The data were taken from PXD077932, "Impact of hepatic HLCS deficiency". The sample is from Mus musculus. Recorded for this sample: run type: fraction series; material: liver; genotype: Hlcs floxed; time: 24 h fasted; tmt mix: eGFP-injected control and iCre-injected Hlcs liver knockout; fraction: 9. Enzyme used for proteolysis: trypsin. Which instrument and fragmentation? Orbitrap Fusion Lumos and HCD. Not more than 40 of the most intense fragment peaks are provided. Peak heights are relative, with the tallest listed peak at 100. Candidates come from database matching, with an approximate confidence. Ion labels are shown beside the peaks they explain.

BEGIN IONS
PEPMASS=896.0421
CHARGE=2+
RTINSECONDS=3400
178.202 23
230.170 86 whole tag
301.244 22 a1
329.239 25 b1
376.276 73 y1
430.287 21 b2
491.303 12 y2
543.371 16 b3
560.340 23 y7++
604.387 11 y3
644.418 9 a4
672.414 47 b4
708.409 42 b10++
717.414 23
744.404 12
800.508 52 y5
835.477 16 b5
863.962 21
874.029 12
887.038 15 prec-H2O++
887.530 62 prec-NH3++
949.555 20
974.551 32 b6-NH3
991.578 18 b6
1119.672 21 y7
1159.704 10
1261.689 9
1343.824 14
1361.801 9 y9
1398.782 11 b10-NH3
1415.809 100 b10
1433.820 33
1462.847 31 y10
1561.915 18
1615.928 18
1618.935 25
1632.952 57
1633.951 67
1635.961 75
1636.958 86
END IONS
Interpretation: (tmt)-VTLEYRPVIDK(tmt)
Chance of being right: 99%
Modifications: a TMT 6/10/11-plex tag on the N-terminus and a TMT 6/10/11-plex tag on K11; Precursor mass error: -0.6 ppm; Matched intensity: 59%; Bond coverage: 9 of 10; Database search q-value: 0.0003; Source protein: Succinate dehydrogenase [ubiquinone] flavoprotein subunit, mitochondrial (Sdha, Q8K2B3); Residues: 637-647; Organism: Mus musculus